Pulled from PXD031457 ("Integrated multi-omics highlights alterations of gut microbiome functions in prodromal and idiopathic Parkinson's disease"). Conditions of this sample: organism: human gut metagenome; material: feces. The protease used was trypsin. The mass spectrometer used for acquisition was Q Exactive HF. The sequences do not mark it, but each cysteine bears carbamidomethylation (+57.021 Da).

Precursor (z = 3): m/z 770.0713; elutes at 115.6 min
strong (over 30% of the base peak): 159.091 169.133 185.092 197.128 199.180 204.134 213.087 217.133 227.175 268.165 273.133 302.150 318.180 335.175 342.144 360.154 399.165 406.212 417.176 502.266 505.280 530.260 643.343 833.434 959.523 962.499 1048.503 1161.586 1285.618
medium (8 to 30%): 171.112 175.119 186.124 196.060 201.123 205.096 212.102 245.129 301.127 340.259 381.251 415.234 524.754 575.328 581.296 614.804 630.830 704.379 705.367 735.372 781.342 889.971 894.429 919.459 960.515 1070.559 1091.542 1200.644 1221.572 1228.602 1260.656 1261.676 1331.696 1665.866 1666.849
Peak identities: y2+ (204.13); b4+ (417.18); y17++ (833.43); b5+ (530.26); int(LI) (227.18); a2+ (185.09); y4+ (406.21); b2+ (213.09); int(PVA) (268.17); int(LI-CO) (199.18); y3+ (335.18); a5+ (502.27); y13+ (1285.62); int(PV-CO) (169.13); b3-H2O+ (342.14); y10+ (962.50); int(PF-CO) (217.13); int(PV) (197.13); int(FGL) (318.18); b3+ (360.15); b6+ (643.34); b4-H2O+ (399.17); y5+ (505.28); int(PFG) (302.15); y17+ (1665.87); int(GLIP) (381.25); y11+ (1091.54); int(PF) (245.13); int(PVALGH) (575.33); y2-H2O+ (186.12); y12+ (1228.60); y15++ (735.37); int(FG) (205.10); int(PFGL) (415.23); int(GL) (171.11); y18++ (889.97); y12++ (614.80)
Peptide call: DPFGLIPVALGHEGTGEIVAMGK
Probability: 0.99
Modifications: none | Chemical formula: C104H166N26O31S | Intensity explained: 72% | Backbone bonds with an ion: 14 of 22 | Neutral mass: 2307.192 Da | Stretches of unproven order: D1-P2, P7-V8, A9-L10, G14-I18, G22-K23